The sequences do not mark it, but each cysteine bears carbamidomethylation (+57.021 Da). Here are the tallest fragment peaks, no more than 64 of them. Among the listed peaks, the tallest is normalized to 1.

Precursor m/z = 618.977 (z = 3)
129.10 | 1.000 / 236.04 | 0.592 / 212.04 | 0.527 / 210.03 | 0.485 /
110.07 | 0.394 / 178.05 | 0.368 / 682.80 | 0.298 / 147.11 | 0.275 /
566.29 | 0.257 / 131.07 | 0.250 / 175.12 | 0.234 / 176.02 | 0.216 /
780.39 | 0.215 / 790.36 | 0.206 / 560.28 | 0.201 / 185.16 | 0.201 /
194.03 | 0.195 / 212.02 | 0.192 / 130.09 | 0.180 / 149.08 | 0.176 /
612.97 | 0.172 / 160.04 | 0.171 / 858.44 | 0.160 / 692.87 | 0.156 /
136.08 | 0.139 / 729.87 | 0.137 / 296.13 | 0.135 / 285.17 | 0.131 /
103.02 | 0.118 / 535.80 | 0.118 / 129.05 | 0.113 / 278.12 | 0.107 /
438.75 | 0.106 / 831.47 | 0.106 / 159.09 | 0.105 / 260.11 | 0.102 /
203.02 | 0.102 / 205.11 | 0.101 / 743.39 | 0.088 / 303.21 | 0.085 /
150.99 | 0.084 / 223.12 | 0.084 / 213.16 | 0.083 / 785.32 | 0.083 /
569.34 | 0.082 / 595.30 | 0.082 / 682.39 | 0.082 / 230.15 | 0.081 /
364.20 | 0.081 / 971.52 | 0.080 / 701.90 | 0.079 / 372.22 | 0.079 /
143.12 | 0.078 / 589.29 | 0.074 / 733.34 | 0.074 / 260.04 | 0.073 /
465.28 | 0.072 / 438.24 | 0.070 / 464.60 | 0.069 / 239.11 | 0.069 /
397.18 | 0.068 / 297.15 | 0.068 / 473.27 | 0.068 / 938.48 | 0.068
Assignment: ASHTCLDVIGGRDTPGAK
Confidence: highly likely
Competing matches: none in contention
Chemical formula: C76H127N25O27S | Theoretical neutral mass: 1853.9054 Da | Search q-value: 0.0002 | Source protein: Beta/gamma crystallin domain-containing protein 3 (Crybg3, Q80W49) | Protein positions: 924-941 | Organism: Mus musculus | Neutral mass: 1853.909 Da
Annotation:
129.10 | 1.000 (y1-H2O) / 236.04 | 0.592 (?) / 212.04 | 0.527 (?) / 210.03 | 0.485 (?) /
110.07 | 0.394 (imm. H) / 178.05 | 0.368 (?) / 682.80 | 0.298 (?) / 147.11 | 0.275 (y1) /
566.29 | 0.257 (y16^3) / 131.07 | 0.250 (?) / 175.12 | 0.234 (?) / 176.02 | 0.216 (?) /
780.39 | 0.215 (y15^2) / 790.36 | 0.206 (?) / 560.28 | 0.201 (?) / 185.16 | 0.201 (?) /
194.03 | 0.195 (?) / 212.02 | 0.192 (?) / 130.09 | 0.180 (y1-NH3) / 149.08 | 0.176 (?) /
612.97 | 0.172 (precursor-H2O^3) / 160.04 | 0.171 (?) / 858.44 | 0.160 (y9) / 692.87 | 0.156 (?) /
136.08 | 0.139 (?) / 729.87 | 0.137 (y14^2) / 296.13 | 0.135 (b3) / 285.17 | 0.131 (?) /
103.02 | 0.118 (?) / 535.80 | 0.118 (y11^2) / 129.05 | 0.113 (?) / 278.12 | 0.107 (b3-H2O) /
438.75 | 0.106 (?) / 831.47 | 0.106 (?) / 159.09 | 0.105 (?) / 260.11 | 0.102 (?) /
203.02 | 0.102 (?) / 205.11 | 0.101 (?) / 743.39 | 0.088 (?) / 303.21 | 0.085 (?) /
150.99 | 0.084 (?) / 223.12 | 0.084 (?) / 213.16 | 0.083 (?) / 785.32 | 0.083 (b7) /
569.34 | 0.082 (?) / 595.30 | 0.082 (y17^3) / 682.39 | 0.082 (?) / 230.15 | 0.081 (?) /
364.20 | 0.081 (?) / 971.52 | 0.080 (y10) / 701.90 | 0.079 (?) / 372.22 | 0.079 (y4) /
143.12 | 0.078 (?) / 589.29 | 0.074 (?) / 733.34 | 0.074 (b14-H2O^2) / 260.04 | 0.073 (?) /
465.28 | 0.072 (?) / 438.24 | 0.070 (?) / 464.60 | 0.069 (?) / 239.11 | 0.069 (?) /
397.18 | 0.068 (b4) / 297.15 | 0.068 (?) / 473.27 | 0.068 (y5) / 938.48 | 0.068 (?)

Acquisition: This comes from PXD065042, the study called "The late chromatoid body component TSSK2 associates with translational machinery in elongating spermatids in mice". Taxon: Mus musculus. Sample conditions: strain: C57BL/6; material: testis lysate; treatment: anti-TSSK2 immunoprecipitation; extract: co-immunoprecipitation on Protein G beads. Cleaved with trypsin. Tandem mass spectra were obtained on Q Exactive HF by means of HCD fragmentation.